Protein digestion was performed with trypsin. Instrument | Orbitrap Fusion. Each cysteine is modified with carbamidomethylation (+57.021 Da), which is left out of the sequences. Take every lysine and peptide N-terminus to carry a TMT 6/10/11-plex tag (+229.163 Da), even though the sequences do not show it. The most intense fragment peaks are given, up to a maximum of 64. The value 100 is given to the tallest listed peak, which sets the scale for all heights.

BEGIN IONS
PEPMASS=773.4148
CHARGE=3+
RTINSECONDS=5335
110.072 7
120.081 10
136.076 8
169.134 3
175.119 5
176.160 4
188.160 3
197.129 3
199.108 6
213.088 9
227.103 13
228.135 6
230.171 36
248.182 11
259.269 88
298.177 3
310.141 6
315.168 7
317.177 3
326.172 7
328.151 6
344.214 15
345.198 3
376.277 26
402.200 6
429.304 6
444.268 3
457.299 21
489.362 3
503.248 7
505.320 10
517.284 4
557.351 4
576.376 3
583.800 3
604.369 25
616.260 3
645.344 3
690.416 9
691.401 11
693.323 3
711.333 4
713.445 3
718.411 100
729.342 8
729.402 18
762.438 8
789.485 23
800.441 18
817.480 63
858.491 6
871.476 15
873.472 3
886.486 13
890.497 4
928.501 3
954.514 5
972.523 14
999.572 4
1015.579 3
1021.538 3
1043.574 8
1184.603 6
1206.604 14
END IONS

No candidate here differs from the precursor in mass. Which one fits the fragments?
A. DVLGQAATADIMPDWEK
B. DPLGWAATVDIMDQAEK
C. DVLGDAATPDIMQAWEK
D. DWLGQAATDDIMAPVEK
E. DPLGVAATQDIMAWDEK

Best fit: C

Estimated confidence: fairly high, 90%
Fragment matches:
230.171 whole tag
345.198 b1
376.277 y1
444.268 b2
505.320 y2
557.351 b3
691.401 y3
729.402 b5
762.438 y4
800.441 b6
871.476 b7
873.472 y5-NH3
890.497 y5
954.514 b8-H2O
972.523 b8
1021.538 y6
1184.603 b10